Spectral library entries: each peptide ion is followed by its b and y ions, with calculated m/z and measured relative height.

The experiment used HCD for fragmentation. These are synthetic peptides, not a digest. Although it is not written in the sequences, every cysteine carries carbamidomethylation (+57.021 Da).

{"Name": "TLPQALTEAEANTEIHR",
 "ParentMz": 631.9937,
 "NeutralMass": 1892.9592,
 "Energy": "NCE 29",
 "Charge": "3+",
 "peaks": [[156.593, 1, "y2^2+"], [175.119, 8, "y1"], [215.139, 20, "b2"], [312.178, 9, "y2"], [328.180, 3, "y5^2+"], [385.201, 4, "y6^2+"], [420.720, 10, "y7^2+"], [425.262, 8, "y3"], [485.241, 2, "y8^2+"], [511.287, 5, "b5"], [520.760, 3, "y9^2+"], [554.305, 10, "y4"], [585.281, 2, "y10^2+"], [635.805, 7, "y11^2+"], [655.352, 12, "y5"], [692.347, 6, "y12^2+"], [727.865, 25, "y13^2+"], [769.395, 17, "y6"], [791.895, 8, "y14^2+"], [840.421, 100, "y15^2+"], [840.432, 100, "y7"], [969.475, 9, "y8"], [1040.512, 10, "y9"], [1169.555, 7, "y10"], [1270.602, 9, "y11"], [1383.686, 4, "y12"], [1454.723, 6, "y13"]]}

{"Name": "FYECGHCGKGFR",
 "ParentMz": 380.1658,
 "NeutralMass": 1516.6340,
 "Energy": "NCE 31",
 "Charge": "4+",
 "peaks": [[161.597, 2, "y2^2+"], [175.119, 32, "y1"], [190.108, 1, "y3^2+"], [254.156, 2, "y4^2+"], [282.666, 5, "y5^2+"], [287.810, 6, "y7^3+"], [306.817, 7, "y8^3+"], [311.139, 4, "b2"], [322.187, 10, "y2"], [360.160, 10, "y9^3+"], [362.682, 29, "y6^2+"], [379.209, 72, "y3"], [403.175, 2, "y10^3+"], [431.211, 69, "y7^2+"], [457.529, 3, "y11^3+"], [459.722, 62, "y8^2+"], [507.304, 12, "y4"], [539.737, 100, "y9^2+"], [564.325, 61, "y5"], [604.258, 37, "y10^2+"], [724.356, 84, "y6"], [861.415, 8, "y7"], [918.436, 9, "y8"]]}

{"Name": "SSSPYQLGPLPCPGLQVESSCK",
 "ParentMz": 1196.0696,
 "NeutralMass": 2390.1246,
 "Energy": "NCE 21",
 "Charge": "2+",
 "peaks": [[481.208, 15, "y4"], [610.250, 15, "y5"], [650.278, 9, "b6"], [709.319, 7, "y6"], [763.362, 49, "b7"], [814.892, 5, "y15^2+"], [820.384, 27, "b8"], [935.464, 18, "y17^2+"], [1030.520, 54, "b10"], [1065.522, 100, "y19^2+"], [1104.535, 42, "y10"], [1109.038, 44, "y20^2+"], [1287.604, 31, "b12"], [1361.619, 87, "y12"], [1571.756, 44, "y14"], [1628.777, 99, "y15"], [1741.861, 16, "y16"]]}

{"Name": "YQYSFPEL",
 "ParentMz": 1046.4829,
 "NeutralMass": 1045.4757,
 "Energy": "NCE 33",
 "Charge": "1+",
 "peaks": [[132.102, 1, "y1"], [261.145, 5, "y2"], [292.129, 100, "b2"], [358.197, 66, "y3"], [455.193, 12, "b3"], [505.266, 12, "y4"], [542.225, 4, "b4"], [592.298, 1, "y5"], [689.293, 1, "b5"]]}

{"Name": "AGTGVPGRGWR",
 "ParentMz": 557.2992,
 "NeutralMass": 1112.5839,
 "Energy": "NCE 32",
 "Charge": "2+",
 "peaks": [[129.066, 8, "b2"], [175.119, 100, "y1"], [230.114, 8, "b3"], [287.135, 41, "b4"], [364.701, 48, "y6^2+"], [386.203, 21, "b5"], [418.220, 17, "y3"], [442.746, 19, "y8^2+"], [493.270, 12, "y9^2+"], [521.781, 17, "y10^2+"], [540.278, 7, "b7"], [728.395, 57, "y6"], [884.485, 8, "y8"], [939.480, 32, "b10"]]}

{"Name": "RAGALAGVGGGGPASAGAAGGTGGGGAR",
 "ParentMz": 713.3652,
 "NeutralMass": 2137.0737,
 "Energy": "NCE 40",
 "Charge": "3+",
 "peaks": [[175.119, 24, "y1"], [299.177, 4, "b7^2+"], [303.178, 2, "y3"], [348.711, 5, "b8^2+"], [356.204, 6, "b4"], [360.199, 5, "y4"], [377.222, 8, "b9^2+"], [405.733, 8, "b10^2+"], [417.220, 8, "y5"], [434.243, 10, "b11^2+"], [462.754, 10, "b12^2+"], [469.288, 9, "b5"], [474.242, 23, "y6"], [511.281, 4, "b13^2+"], [540.325, 13, "b6"], [546.799, 2, "b14^2+"], [575.290, 9, "y7"], [590.315, 4, "b15^2+"], [597.347, 27, "b7"], [632.311, 24, "y8"], [654.344, 2, "b17^2+"], [689.333, 78, "y9"], [696.415, 28, "b8"], [753.437, 11, "b9"], [760.370, 53, "y10"], [810.458, 9, "b10"], [831.407, 18, "y11"], [867.480, 20, "b11"], [888.428, 59, "y12"], [924.501, 100, "b12"], [959.465, 22, "y13"], [1046.497, 16, "y14"], [1092.591, 7, "b14"], [1117.534, 4, "y15"], [1179.623, 2, "b15"], [1214.587, 3, "y16"], [1307.682, 3, "b17"]]}

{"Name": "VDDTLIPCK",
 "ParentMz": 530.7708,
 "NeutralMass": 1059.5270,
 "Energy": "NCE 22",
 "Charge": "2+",
 "peaks": [[147.113, 3, "y1"], [215.103, 25, "b2"], [307.143, 2, "y2"], [330.130, 10, "b3"], [404.196, 100, "y3"], [423.723, 1, "y7^2+"], [431.177, 11, "b4"], [481.237, 1, "y8^2+"], [517.280, 34, "y4"], [544.261, 24, "b5"], [630.364, 20, "y5"], [657.345, 27, "b6"], [731.412, 11, "y6"], [754.398, 1, "b7"], [846.439, 38, "y7"], [914.429, 1, "b8"], [961.466, 19, "y8"]]}

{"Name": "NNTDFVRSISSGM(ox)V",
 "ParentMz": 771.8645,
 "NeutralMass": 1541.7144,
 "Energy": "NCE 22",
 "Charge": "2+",
 "peaks": [[229.093, 56, "b2"], [265.122, 39, "y2"], [322.143, 43, "y3"], [330.141, 20, "b3"], [409.175, 54, "y4"], [445.168, 25, "b4"], [496.207, 90, "y5"], [592.236, 14, "b5"], [609.291, 10, "y6"], [639.807, 22, "b12^2+"], [657.822, 7, "y12^2+"], [691.305, 18, "b6"], [696.323, 21, "y7"], [713.325, 97, "b13^2+"], [714.843, 6, "y13^2+"], [847.406, 23, "b7"], [852.424, 49, "y8"], [934.438, 8, "b8"], [951.493, 30, "y9"], [1047.522, 100, "b9"], [1098.561, 25, "y10"], [1134.554, 53, "b10"], [1213.588, 29, "y11"], [1221.586, 32, "b11"], [1278.607, 22, "b12"], [1314.636, 30, "y12"]]}

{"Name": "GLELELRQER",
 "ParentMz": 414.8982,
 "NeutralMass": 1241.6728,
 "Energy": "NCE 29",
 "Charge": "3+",
 "peaks": [[171.113, 10, "b2"], [175.119, 14, "y1"], [294.664, 1, "y4^2+"], [304.162, 1, "y2"], [351.206, 16, "y5^2+"], [415.728, 7, "y6^2+"], [432.220, 4, "y3"], [472.270, 36, "y7^2+"], [536.791, 100, "y8^2+"], [593.333, 4, "y9^2+"]]}

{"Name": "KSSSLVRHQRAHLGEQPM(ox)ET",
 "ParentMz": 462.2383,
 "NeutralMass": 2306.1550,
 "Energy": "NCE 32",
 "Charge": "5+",
 "peaks": [[120.066, 44, "y1"], [216.134, 2, "b2"], [249.108, 3, "y2"], [448.259, 8, "b8^2+"], [463.260, 22, "b12^3+"], [493.196, 1, "y4"], [500.955, 3, "b13^3+"], [519.962, 13, "b14^3+"], [562.976, 100, "b15^3+"], [605.663, 93, "b16^3+"], [694.387, 5, "b12^2+"], [779.440, 3, "b14^2+"], [843.961, 34, "b15^2+"], [907.990, 5, "b16^2+"]]}

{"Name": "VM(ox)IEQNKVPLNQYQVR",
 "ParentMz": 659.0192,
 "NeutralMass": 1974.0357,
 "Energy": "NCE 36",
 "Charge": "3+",
 "peaks": [[175.119, 9, "y1"], [247.111, 39, "b2"], [274.187, 2, "y2"], [360.195, 9, "b3"], [402.246, 4, "y3"], [509.277, 4, "y8^2+"], [565.309, 4, "y4"], [617.296, 4, "b5"], [693.368, 29, "y5"], [807.411, 19, "y6"], [859.434, 4, "b7"], [920.495, 9, "y7"], [1017.548, 100, "y8"], [1116.616, 9, "y9"]]}